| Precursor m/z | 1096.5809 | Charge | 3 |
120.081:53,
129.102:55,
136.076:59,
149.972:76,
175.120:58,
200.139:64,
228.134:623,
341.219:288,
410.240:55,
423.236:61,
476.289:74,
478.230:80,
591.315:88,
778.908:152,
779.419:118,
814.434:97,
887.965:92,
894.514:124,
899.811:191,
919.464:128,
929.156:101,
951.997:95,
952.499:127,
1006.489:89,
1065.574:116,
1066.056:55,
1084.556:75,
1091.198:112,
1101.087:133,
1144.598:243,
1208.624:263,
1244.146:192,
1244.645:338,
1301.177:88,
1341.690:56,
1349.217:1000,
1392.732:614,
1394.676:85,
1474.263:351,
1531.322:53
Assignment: LNIYSPLAQSAQVQFAPERPGVIEGGFTAAR, probability 90%
Modifications: none | Molecular formula: C148H231N41O44 | Calculated monoisotopic mass: 3286.7099 Da | Precursor error: +3.3 ppm | Backbone bonds with an ion: 14 of 30 | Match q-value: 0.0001 | Precursor neutral mass: 3286.721 Da | Order taken from the database: L1-N2, P6-L7, Q12-V13, P17-A30
Identified fragments:
m/z 1349.217: y26++
m/z 228.134: b2
m/z 1392.732: y27++
m/z 1474.263: y28++
m/z 1244.645: y24++ M+1
m/z 341.219: b3
m/z 1208.624: y23++
m/z 1144.598: y22++
m/z 1244.146: y24++
m/z 778.908: y15++
m/z 1101.087: y21++
m/z 952.499: y18++ M+1
m/z 1065.574: y20++
m/z 814.434: y16++
m/z 951.997: y18++
m/z 887.965: y17++
m/z 591.315: b5
m/z 478.230: NIYS internal
m/z 200.139: a2
m/z 136.076: immonium Y
m/z 175.120: y1
m/z 410.240: PLAQ internal
m/z 120.081: immonium F

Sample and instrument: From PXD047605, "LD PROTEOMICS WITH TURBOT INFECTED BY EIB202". The sample was prepared from Scophthalmus maximus. Conditions of this sample: material: liver lipid droplets; time: 48 hours post-injection; treatment: PBS injection (control). The peptides result from digestion with trypsin. Acquired on Q Exactive HF with HCD.